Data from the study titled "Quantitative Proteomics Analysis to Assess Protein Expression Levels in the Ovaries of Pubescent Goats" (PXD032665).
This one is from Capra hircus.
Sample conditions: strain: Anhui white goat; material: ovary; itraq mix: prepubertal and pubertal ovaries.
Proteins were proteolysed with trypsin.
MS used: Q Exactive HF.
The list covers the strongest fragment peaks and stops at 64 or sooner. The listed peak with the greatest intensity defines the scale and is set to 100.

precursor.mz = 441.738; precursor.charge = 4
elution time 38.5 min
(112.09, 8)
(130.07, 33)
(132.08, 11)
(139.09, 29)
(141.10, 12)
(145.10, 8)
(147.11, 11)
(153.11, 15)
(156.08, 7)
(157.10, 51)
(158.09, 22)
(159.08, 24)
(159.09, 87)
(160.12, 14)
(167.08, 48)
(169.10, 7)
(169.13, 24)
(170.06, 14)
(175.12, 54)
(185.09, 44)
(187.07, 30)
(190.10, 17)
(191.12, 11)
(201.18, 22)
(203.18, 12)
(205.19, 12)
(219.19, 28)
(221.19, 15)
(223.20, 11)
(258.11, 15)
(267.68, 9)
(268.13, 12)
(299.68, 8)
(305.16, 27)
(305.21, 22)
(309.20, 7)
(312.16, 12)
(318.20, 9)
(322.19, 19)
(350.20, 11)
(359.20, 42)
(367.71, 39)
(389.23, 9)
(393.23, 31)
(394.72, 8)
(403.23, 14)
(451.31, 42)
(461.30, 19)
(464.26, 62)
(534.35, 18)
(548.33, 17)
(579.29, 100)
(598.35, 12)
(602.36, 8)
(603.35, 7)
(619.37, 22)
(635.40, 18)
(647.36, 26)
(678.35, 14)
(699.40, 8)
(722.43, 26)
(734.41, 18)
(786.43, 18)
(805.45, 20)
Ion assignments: y1 175.12; y2 322.19; y3 393.23; y4 464.26; y5 579.29; y6 678.35; b3 734.41; b3^2 367.71; b4 805.45; b4^2 403.23; y1-NH3 158.09; y2-NH3 305.16; b2-NH3 602.36; b3-NH3^2 359.20; b4-NH3^2 394.72; int. DAA 258.11; int. PVD 312.16; int. K[+304.2054]DA 619.37; R-NH3 immonium 112.09; W immonium 159.09; tag ion 305.21
Call: WK[+304.2054]DAPSPVDAAFR
How sure: 99%
PTMs: an iTRAQ 8-plex tag on K2
Formula: C74[13C]7H122N21[15N]O22
Calculated mass: 1762.9309 Da
Matched intensity: 45%
Cleavages seen: 8 of 12
Measured neutral mass: 1762.923 Da